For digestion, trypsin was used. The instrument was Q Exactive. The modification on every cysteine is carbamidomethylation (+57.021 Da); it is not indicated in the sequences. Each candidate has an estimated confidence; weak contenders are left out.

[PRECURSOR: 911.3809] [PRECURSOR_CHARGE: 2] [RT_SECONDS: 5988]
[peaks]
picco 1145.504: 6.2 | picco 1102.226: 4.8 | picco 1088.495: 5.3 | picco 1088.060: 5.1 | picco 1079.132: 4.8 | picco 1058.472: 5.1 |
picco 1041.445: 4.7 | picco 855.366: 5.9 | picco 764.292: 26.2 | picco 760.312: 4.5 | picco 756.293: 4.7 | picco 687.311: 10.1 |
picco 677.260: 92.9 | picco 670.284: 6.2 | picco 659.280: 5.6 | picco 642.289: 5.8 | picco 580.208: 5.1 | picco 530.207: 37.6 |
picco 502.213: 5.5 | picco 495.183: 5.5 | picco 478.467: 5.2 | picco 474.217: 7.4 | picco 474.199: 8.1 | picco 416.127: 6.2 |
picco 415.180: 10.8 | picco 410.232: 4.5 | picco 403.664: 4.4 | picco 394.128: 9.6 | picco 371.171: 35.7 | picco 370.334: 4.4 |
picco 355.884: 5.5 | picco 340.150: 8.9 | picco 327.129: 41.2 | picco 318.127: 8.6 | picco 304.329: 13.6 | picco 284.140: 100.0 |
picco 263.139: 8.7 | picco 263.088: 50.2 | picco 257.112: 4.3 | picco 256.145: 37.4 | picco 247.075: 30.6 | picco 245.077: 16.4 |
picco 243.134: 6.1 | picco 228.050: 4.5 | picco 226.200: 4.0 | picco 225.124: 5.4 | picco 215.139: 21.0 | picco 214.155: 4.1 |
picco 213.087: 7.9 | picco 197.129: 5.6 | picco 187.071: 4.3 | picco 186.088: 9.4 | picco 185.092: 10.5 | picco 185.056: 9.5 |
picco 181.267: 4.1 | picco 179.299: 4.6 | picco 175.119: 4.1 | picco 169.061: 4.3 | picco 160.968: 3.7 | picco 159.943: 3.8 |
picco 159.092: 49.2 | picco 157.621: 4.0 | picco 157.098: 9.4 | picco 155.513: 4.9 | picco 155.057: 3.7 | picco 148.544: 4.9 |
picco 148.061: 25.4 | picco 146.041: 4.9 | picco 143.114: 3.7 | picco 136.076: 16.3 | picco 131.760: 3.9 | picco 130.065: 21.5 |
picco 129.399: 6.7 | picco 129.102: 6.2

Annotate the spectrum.
148.061 [y1 +E]; 263.088 [y2 +D]; 394.128 [y3 +M]; 580.208 [y4 +W]; 677.260 [y5 +P]; 764.292 [y6 +S]; 186.088 [b2 +AN]; 659.280 [b6]; 1058.472 [b10]; 1145.504 [b11 +S]; 245.077 [y2-H2O]; 169.061 [b2-NH3]; 495.183 [b5-NH3]; 756.293 [b8-NH3]; 855.366 [b9-NH3]; 1041.445 [b10-NH3]; 327.129 [NPD internal]; 371.171 [WSP internal]; 415.180 [PWM internal]; 474.199 [PDNF internal]; 502.213 [SPWM internal]; 530.207 [PWMD internal]; 159.092 [immonium W]

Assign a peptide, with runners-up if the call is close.
ANPDNFGGVWSPWMDE (near certain)